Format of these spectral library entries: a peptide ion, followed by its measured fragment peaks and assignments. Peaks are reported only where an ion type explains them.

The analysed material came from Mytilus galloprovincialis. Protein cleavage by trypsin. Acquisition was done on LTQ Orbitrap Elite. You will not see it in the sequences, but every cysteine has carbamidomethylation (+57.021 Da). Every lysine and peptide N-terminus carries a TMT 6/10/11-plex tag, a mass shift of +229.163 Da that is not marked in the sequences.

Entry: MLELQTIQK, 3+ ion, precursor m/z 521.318
BEGIN PEAKS
MZ=101.071 | rel_int=10 | ann=imm(Q)
MZ=230.170 | rel_int=21 | ann=intact tag
MZ=333.216 | rel_int=6 | ann=a(1)
MZ=361.211 | rel_int=8 | ann=b(1)
MZ=376.276 | rel_int=23 | ann=y(1)
MZ=474.297 | rel_int=18 | ann=b(2)
MZ=487.308 | rel_int=7 | ann=y(2)-NH3
MZ=504.335 | rel_int=46 | ann=y(2)
MZ=575.345 | rel_int=9 | ann=a(3)
MZ=603.337 | rel_int=100 | ann=b(3)
MZ=617.419 | rel_int=9 | ann=y(3)
MZ=716.420 | rel_int=26 | ann=b(4)
MZ=844.472 | rel_int=9 | ann=b(5)
MZ=927.513 | rel_int=7 | ann=b(6)-H2O
END PEAKS
Posterior probability: 99%